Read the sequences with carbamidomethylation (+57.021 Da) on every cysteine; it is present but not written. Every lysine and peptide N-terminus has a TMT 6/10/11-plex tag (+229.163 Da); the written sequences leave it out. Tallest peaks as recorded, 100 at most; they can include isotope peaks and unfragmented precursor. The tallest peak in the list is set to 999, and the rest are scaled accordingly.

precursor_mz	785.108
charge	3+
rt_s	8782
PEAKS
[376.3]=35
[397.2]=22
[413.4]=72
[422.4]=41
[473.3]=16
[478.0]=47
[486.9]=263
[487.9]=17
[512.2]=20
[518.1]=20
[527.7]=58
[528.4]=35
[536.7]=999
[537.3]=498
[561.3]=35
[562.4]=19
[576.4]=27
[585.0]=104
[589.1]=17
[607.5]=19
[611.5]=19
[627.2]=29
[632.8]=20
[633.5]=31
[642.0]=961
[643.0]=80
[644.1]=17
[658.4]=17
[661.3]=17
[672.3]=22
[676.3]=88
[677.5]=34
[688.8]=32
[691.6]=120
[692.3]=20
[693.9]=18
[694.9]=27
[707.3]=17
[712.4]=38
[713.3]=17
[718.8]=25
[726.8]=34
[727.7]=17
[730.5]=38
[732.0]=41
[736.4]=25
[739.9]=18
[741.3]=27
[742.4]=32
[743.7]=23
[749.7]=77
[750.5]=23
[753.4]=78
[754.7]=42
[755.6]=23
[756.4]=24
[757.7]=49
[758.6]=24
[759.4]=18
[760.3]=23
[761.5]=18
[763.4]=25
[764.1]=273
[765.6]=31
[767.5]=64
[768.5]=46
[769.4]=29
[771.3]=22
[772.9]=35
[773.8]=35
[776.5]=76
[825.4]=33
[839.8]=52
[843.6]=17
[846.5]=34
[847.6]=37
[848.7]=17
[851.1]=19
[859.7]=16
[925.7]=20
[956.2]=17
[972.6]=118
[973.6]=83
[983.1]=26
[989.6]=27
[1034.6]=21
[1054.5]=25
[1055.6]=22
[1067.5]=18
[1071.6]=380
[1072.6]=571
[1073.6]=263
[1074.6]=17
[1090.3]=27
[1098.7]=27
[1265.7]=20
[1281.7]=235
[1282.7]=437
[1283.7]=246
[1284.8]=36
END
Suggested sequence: APSGTSLEVPIPEGLN[Deamidated]GQK
Probability correct: 0.95
Elemental formula: C98[13C]8H175N23[15N]2O34
Theoretical neutral mass: 2352.2942 Da
Intensity explained: 62%
Cleavages seen: 9 of 18
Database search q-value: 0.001
Protein's organism: Homo sapiens
Neutral mass: 2352.302 Da
Peak identities:
376.3 y1
561.3 y3
676.3 y4
846.5 y6
1072.6 y8
1282.7 y10
642.0 y10(2+)
691.6 y11(2+)
730.5 b6
972.6 b8
486.9 b8(2+)
1071.6 b9
585.0 b10(2+)
1281.7 b11
1054.5 y8-H2O
536.7 b9(2+) or y8(2+)
677.5 y4 isotope
973.6 b8 isotope
1073.6 y8 isotope
1283.7 y10 isotope

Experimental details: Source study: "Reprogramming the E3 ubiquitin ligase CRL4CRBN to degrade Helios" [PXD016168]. The sample originates from Homo sapiens. Sample details: run type: fraction series; strain: Jurkat; material: cells; health: T-cell acute lymphoblastic leukemia cell line; time: 4 hours; tmt channels: vehicle (DMSO) x3, ALV1 1 µM, ALV2 1 µM; fraction: 1. The proteins had been digested by trypsin. Spectra were recorded on Orbitrap Fusion Lumos using CID fragmentation. Fragment m/z values are accurate only to about 0.5.